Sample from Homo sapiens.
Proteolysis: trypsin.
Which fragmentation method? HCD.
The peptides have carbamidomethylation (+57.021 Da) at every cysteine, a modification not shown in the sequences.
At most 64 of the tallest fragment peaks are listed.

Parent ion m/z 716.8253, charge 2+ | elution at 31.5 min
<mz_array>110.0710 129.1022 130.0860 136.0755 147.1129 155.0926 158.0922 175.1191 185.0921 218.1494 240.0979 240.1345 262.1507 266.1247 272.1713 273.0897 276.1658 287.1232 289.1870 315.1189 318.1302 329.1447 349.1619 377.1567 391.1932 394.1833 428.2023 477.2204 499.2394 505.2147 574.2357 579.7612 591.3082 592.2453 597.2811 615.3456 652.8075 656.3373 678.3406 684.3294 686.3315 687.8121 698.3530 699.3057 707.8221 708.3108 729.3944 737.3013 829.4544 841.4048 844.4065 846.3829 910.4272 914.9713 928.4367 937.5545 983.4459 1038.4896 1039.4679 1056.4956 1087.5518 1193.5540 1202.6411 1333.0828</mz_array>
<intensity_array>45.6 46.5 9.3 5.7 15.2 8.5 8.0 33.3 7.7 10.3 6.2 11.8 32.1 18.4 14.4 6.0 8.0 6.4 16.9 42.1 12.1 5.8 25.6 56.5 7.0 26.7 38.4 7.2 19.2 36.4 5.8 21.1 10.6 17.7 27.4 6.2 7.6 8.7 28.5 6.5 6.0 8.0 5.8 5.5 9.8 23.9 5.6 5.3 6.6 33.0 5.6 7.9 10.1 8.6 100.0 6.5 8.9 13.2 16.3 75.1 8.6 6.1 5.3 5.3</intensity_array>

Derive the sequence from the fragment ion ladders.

Converting the precursor at m/z 716.8253 (2+) to neutral mass gives 1431.636 Da.

Here is the y series, read from the C-terminus and starting from water plus a proton (19.018):
y1 175.1191: +156.1013 = R
y2 262.1507: +87.0316 = S
y3 391.1932: +129.0425 = E
y5 591.3082: +200.1150 = possibly L/I + S, or T + V
y6 678.3406: +87.0324 = S
y7 841.4048: +163.0642 = Y
y8 928.4367: +87.0319 = S
y9 1056.4956: +128.0589 = Q
y10 1193.5540: +137.0584 = H
Taking the last y ion from MH+ leaves 239.09 = a gap of unknown composition

The b-ion series, read from the N-terminus, with a start of 1.007 (one proton):
b 240.0979: +239.0906 = a gap of unknown composition
b 377.1567: +137.0588 = H
b 505.2147: +128.0580 = Q
b 592.2453: +87.0306 = S

Sequence with mass gaps: <239.0906>HQSYS<200.1150>ESR.

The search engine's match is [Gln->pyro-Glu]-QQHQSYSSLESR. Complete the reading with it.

[Gln->pyro-Glu]-QQ accounts for the 239.0906 gap (calc. 239.091).
SL accounts for the 200.1150 gap (calc. 200.116).
Total: 1431.638 Da calculated, 1431.636 Da from the precursor.

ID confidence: very high, 99%
Ions assigned:
y1	175.1191
y2	262.1507
y3	391.1932
y5	591.3082
y6	678.3406
y7	841.4048
y8	928.4367
y9	1056.4956
y10	1193.5540
y10++	597.2811
b2	240.0979
b3	377.1567
b4	505.2147
b5	592.2453
y1-NH3	158.0922
y8-H2O	910.4272
y9-H2O	1038.4896
y9-NH3	1039.4679
b5-H2O	574.2357
b6-H2O	737.3013
a3	349.1619
a4	477.2204
precursor-H2O++	707.8221
precursor-NH3++	708.3108
int. QH	266.1247
int. QHQ	394.1833
immonium H	110.0710
immonium Y	136.0755